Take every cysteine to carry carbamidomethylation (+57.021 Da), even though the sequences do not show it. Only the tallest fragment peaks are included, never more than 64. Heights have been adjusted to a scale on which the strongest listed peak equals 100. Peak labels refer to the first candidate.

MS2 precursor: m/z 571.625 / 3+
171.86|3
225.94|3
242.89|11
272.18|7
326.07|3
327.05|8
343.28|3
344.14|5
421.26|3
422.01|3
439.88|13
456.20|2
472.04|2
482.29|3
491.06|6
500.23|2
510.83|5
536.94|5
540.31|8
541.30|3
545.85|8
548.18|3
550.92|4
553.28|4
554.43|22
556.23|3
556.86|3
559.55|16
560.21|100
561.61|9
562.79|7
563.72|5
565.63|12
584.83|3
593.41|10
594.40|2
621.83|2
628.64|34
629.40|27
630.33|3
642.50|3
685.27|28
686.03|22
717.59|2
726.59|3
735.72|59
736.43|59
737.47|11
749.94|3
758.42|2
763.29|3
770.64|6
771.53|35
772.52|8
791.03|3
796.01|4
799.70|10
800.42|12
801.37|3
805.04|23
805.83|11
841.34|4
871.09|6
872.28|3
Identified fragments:
  482.29 y4
  553.28 y5 +A
  536.94 y9(2+)
  593.41 y10(2+) +I
  628.64 y11(2+) +A
  685.27 y12(2+) +L
  771.53 y14(2+) +AT
  799.70 y15(2+) +G
  242.89 b3 +NGA
  344.14 b4 +T
  735.72 b14(2+) or y13(2+)
  565.63 precursor-H2O(3+)
Peptide call: NGATLAIEEFNATHPK
Estimated confidence: 99%
Other possibilities: none close
Calculated mass: 1711.8529 Da | Bonds covered: 9 of 15 | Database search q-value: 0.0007 | Precursor neutral mass: 1711.853 Da

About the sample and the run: Cell pellets lysed in LDS buffer with bead-beating, short SDS-PAGE migration, in-gel trypsin digestion, nanoLC C18 gradient, LTQ-Orbitrap XL MS/MS. Digest: trypsin. MS2 resolution: low (0.5 m/z tolerance).